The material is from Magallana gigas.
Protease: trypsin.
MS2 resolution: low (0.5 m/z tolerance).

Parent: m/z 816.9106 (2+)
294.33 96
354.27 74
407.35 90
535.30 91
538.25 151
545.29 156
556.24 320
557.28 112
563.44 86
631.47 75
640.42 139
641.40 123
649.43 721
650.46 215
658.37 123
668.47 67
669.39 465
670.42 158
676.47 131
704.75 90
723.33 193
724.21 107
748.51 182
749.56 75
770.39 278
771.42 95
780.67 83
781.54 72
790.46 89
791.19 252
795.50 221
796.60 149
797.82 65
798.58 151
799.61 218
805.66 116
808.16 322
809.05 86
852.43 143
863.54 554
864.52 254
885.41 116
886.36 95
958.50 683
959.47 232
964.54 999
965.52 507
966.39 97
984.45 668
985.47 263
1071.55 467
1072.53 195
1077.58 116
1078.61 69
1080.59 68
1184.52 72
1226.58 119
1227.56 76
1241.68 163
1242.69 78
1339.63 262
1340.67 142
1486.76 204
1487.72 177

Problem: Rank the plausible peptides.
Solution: (pyro)-QLESDITDVNQIFK - near certain

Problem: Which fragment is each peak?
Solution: 294.33 = y2+; 407.35 = y3+; 535.30 = y4+; 649.43 = y5+; 748.51 = y6+; 863.54 = y7+; 964.54 = y8+; 1077.58 = y9+; 640.42 = y11++; 354.27 = b3+; 556.24 = b5+; 669.39 = b6+; 770.39 = b7+; 885.41 = b8+; 984.45 = b9+; 1226.58 = b11+; 1339.63 = b12+; 1486.76 = b13+; 538.25 = b5-H2O+; 1080.59 = b10-H2O+; 808.16 = prec-H2O++; 557.28 = b5+ M+1; 650.46 = y5+ M+1; 670.42 = b6+ M+1; 749.56 = y6+ M+1; 771.42 = b7+ M+1; 864.52 = y7+ M+1; 965.52 = y8+ M+1; 985.47 = b9+ M+1; 1078.61 = y9+ M+1; 1227.56 = b11+ M+1; 1340.67 = b12+ M+1; 1487.72 = b13+ M+1

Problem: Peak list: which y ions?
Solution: y2, y3, y4, y5, y6, y7, y8, y9 and y11.

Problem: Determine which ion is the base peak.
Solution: m/z 964.54 represents y8+, namely the last 8 residues (TDVNQIFK), charge 1+.